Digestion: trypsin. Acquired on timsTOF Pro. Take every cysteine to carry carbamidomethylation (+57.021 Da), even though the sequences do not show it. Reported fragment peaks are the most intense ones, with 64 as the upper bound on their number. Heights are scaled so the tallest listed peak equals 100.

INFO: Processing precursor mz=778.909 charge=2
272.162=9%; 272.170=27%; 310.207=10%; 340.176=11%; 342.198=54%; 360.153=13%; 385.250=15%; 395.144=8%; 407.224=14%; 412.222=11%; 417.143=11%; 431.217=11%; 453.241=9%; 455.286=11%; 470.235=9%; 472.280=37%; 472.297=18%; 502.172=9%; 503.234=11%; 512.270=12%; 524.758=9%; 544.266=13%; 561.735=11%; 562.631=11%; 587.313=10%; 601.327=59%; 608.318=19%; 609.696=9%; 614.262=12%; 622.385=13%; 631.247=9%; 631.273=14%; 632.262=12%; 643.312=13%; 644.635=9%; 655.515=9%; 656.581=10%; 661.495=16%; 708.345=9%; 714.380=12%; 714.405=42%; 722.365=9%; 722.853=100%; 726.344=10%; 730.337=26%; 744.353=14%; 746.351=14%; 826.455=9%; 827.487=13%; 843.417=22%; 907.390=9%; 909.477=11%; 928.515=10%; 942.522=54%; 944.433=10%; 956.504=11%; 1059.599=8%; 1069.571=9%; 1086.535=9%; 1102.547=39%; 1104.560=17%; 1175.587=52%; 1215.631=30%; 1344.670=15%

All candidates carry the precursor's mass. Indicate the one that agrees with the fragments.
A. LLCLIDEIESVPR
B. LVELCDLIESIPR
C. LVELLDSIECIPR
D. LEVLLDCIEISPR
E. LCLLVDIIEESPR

LVELCDLIESIPR, option B. Number of matched b and y ions: 2 for A, 16 for B, 8 for C, 11 for D and 2 for E.

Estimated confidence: confident
Annotation: y2 272.170; y3 385.250; y4 472.280; y5 601.327; y6 714.405; y7 827.487; y8 942.522; y9 1102.547; y10 1215.631; y10(2+) 608.318; y11 1344.670; y12(2+) 722.365; b3 342.198; b4 455.286; b6 730.337; b7 843.417; b8 956.504; a8 928.515